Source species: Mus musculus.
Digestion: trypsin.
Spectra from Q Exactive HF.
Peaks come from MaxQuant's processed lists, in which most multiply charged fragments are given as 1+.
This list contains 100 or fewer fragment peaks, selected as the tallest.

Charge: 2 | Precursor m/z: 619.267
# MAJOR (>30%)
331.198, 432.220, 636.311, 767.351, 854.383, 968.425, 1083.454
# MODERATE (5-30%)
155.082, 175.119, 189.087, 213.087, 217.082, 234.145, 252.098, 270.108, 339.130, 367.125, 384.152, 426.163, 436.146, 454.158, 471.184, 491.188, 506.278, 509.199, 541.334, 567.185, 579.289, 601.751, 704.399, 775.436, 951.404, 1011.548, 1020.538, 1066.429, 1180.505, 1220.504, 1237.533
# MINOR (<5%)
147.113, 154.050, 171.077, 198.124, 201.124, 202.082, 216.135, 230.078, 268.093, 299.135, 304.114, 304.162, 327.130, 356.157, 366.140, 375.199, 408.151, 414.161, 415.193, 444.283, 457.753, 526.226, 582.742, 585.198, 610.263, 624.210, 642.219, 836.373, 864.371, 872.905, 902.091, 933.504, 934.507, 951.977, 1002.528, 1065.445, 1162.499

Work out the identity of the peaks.
155.082 (b2), 175.119 (y1), 202.082 (int NS), 213.087 (int PD), 230.078 (int DN), 252.098 (b3-H2O), 270.108 (b3), 304.162 (y2), 327.130 (int PDN), 356.157 (a4), 366.140 (b4-H2O), 367.125 (b4-NH3), 375.199 (y3), 384.152 (b4), 414.161 (int PDNS), 415.193 (y4-NH3), 432.220 (y4), 454.158 (b5-NH3), 471.184 (b5), 579.289 (y5), 585.198 (b6-NH3), 610.263 (parent-H2O^2+), 636.311 (y6), 642.219 (b7-NH3), 767.351 (y7), 836.373 (y8-H2O), 854.383 (y8), 951.404 (y9-NH3), 968.425 (y9), 1065.445 (y10-H2O), 1066.429 (y10-NH3), 1083.454 (y10), 1162.499 (y11-H2O), 1180.505 (y11), 1237.533 (parent)

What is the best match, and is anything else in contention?
GPDNSMGFGAER (0.99)

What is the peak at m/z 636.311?
The peak at m/z 636.311 belongs to y6, i.e. the last 6 residues (GFGAER), charge 1+.

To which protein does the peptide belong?
Cold shock domain-containing protein E1 (Csde1, Q91W50), residues 778 to 789.

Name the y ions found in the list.
y1, y2, y3, y4, y5, y6, y7, y8, y9, y10 and y11.

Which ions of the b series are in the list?
b2, b3, b4 and b5.